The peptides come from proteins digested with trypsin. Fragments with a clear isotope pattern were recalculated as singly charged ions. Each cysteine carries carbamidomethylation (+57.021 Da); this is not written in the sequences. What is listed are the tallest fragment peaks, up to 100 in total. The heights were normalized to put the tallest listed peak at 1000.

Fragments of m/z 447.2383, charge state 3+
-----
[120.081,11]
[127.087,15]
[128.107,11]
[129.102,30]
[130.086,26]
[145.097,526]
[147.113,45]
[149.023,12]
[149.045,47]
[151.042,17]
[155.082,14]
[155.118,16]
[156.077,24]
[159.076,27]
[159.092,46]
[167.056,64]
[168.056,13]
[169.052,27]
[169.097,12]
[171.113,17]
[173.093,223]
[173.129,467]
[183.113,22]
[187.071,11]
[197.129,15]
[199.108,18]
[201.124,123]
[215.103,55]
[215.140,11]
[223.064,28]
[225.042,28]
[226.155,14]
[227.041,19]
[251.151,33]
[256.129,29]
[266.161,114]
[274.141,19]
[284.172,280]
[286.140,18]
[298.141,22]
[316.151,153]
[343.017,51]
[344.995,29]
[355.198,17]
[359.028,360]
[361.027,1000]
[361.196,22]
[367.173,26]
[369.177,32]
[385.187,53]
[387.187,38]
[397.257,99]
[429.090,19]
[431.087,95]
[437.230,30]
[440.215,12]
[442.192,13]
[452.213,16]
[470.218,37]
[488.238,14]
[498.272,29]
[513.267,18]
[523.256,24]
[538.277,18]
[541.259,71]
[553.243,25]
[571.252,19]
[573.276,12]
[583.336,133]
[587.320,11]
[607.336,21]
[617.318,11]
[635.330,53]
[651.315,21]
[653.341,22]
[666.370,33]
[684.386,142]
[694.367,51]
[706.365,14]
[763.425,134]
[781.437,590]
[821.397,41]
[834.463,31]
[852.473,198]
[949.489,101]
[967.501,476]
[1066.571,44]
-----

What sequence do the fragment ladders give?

Precursor m/z 447.2383, charge 3+, neutral mass 1338.693 Da.

Reading the y ions from the C-terminus, with water plus a proton (19.018) as the start:
y1 147.113: +128.095 = K
y2 284.172: +137.059 = H
y3 397.257: +113.085 = L/I
y4 583.336: +186.079 = W
y5 684.386: +101.050 = T
y6 781.437: +97.051 = P
y7 852.473: +71.036 = A
y8 967.501: +115.028 = D
y9 1066.571: +99.070 = V
Remaining mass between the last y ion and MH+: 273.13 = a gap that fits C(+57.02) + L/I, or S + W (order open)

b ions read from the N-terminal end; the starting point is a proton (1.007):
b2 173.093: +172.086 = a gap that fits A + T (order open)
b3 274.141: +101.048 = T
b5 488.238: +214.097 = a gap that fits D + V (order open)

Partial sequence: {172.086}TVDAPTWLHK. I and L are not distinguished.

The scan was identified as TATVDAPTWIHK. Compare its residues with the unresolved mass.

TA accounts for the 172.086 gap (calc. 172.085).
Total: 1338.693 Da calculated, 1338.693 Da from the precursor.

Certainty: very high
Fragment ions:
- y1-H2O, 129.102
- y1-NH3, 130.086
- a2, 145.097
- y1, 147.113
- b2-H2O, 155.082
- int(DA-CO), 159.076
- W immonium, 159.092
- int(AP), 169.097
- int(PT-CO), 171.113
- b2, 173.093
- int(TV-CO), 173.129
- int(TV-H2O), 183.113
- int(DA), 187.071
- int(PT), 199.108
- int(TV), 201.124
- int(VD), 215.103
- int(IH), 251.151
- b3-H2O, 256.129
- y2-H2O, 266.161
- b3, 274.141
- y2, 284.172
- int(VDA), 286.140
- int(TVD-H2O), 298.141
- int(TVD), 316.151
- b4-H2O, 355.198
- int(PTW), 385.187
- int(ATVD), 387.187
- y3, 397.257
- int(WIH), 437.230
- b5, 488.238
- int(PTWI), 498.272
- int(TWIH), 538.277
- b6-H2O, 541.259
- y4, 583.336
- int(PTWIH), 635.330
- y5-H2O, 666.370
- y5, 684.386
- y6-H2O, 763.425
- y6, 781.437
- y7-H2O, 834.463
- y7, 852.473
- y8-H2O, 949.489
- y8, 967.501
- y9, 1066.571